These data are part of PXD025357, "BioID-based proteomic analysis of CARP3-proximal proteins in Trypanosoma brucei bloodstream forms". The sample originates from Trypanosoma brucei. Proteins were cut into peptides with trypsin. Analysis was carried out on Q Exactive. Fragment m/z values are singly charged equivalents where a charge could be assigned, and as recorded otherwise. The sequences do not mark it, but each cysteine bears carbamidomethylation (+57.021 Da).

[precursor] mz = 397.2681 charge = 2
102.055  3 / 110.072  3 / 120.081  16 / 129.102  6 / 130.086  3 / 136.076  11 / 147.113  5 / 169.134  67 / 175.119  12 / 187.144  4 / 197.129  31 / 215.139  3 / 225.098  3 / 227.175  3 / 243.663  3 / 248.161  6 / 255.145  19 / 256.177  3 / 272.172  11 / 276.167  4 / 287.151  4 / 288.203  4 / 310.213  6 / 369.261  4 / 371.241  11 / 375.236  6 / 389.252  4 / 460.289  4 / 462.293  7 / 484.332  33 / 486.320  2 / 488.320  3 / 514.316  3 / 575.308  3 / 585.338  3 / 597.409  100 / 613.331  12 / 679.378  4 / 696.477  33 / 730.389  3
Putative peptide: PVLLVPR, probability 99%
Mods: none
Formula: C38H68N10O8
Error: -0.6 ppm
Explained intensity: 63%
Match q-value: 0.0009
Precursor neutral mass: 792.522 Da
Peptide ends: one end was not made by the enzyme
Order taken from the database: none
Explained peaks:
102.055  3 "n/a" / 110.072  3 "n/a" / 120.081  16 "n/a" / 129.102  6 "n/a" / 130.086  3 "n/a" / 136.076  11 "n/a" / 147.113  5 "n/a" / 169.134  67 "a_2" / 175.119  12 "y_1" / 187.144  4 "n/a" / 197.129  31 "b_2" / 215.139  3 "n/a" / 225.098  3 "n/a" / 227.175  3 "internal-LL" / 243.663  3 "n/a" / 248.161  6 "n/a" / 255.145  19 "y_2-NH3" / 256.177  3 "n/a" / 272.172  11 "y_2" / 276.167  4 "n/a" / 287.151  4 "n/a" / 288.203  4 "n/a" / 310.213  6 "b_3" / 369.261  4 "n/a" / 371.241  11 "y_3" / 375.236  6 "n/a" / 389.252  4 "n/a" / 460.289  4 "n/a" / 462.293  7 "n/a" / 484.332  33 "n/a" / 486.320  2 "n/a" / 488.320  3 "n/a" / 514.316  3 "n/a" / 575.308  3 "n/a" / 585.338  3 "n/a" / 597.409  100 "y_5" / 613.331  12 "n/a" / 679.378  4 "n/a" / 696.477  33 "y_6" / 730.389  3 "n/a"